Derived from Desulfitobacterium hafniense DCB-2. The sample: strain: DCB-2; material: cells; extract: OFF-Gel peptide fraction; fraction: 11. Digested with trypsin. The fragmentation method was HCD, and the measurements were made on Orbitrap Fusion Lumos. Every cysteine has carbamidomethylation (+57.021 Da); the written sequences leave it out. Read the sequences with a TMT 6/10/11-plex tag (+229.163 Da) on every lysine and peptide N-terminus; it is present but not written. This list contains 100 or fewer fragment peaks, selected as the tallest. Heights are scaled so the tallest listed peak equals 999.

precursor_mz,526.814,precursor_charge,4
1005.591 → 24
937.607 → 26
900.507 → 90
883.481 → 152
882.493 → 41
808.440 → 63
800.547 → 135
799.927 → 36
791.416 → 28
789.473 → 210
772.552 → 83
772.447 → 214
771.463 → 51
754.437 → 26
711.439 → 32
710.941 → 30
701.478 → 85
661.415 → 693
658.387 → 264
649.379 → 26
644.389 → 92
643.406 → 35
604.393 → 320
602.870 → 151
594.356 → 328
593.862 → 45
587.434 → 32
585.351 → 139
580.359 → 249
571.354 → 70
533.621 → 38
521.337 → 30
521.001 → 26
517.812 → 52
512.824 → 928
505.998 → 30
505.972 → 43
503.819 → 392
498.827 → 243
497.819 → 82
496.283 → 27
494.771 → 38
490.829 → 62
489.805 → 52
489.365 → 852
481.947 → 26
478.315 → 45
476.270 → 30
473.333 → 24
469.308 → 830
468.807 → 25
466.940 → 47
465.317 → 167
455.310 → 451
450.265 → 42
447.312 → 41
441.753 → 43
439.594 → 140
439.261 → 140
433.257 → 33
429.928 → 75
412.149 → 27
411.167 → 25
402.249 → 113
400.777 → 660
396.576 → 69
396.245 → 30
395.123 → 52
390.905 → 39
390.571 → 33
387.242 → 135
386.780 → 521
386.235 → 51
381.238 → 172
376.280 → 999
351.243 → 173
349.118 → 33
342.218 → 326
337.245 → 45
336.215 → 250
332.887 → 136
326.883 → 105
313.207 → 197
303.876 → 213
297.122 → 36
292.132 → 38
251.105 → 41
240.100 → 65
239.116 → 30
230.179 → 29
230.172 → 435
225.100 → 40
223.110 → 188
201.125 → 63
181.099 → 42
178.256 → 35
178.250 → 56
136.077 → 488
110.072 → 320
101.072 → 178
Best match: KNVHSYQQGDLK
Reliability: 0.99
PTMs: only the fixed ones | Chemical formula: C85[13C]12H157N22[15N]3O26 | Theoretical neutral mass: 2103.2045 Da | Intensity explained: 68% | Cleavages seen: 11 of 11 | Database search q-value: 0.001 | Source protein: Radical SAM domain protein (Dhaf_4919, B8G0H7)
Assignments: imm(Q) at 101.072 | imm(H) at 110.072 | imm(Y) at 136.077 | internal SY-CO at 223.110 | internal HS at 225.100 | intact tag at 230.172 | internal SY at 251.105 | internal YQ at 292.132 | b4+++ at 313.207 | b5+++ at 342.218 | b2++ at 351.243 | y1 at 376.280 | y5-H2O++ at 386.235 | b6+++ at 396.576 | b3++ at 400.777 | b7+++ at 439.261 | b7+++ iso1 at 439.594 | y6-H2O++ at 450.265 | b4++ at 469.308 | b8+++ at 481.947 | y2 at 489.365 | b5-H2O++ at 503.819 | b5++ at 512.824 | b6-H2O++ at 585.351 | b1 at 587.434 | b6++ at 594.356 | y3 at 604.393 | y4-H2O at 643.406 | y4-NH3 at 644.389 | b7-H2O++ at 649.379 | b7++ at 658.387 | y4 at 661.415 | b2 at 701.478 | y5-H2O at 771.463 | y5-NH3 at 772.447 | a3 at 772.552 | y5 at 789.473 | b10-NH3++ at 799.927 | b3 at 800.547 | b10++ at 808.440 | y6-NH3 at 900.507 | b4 at 937.607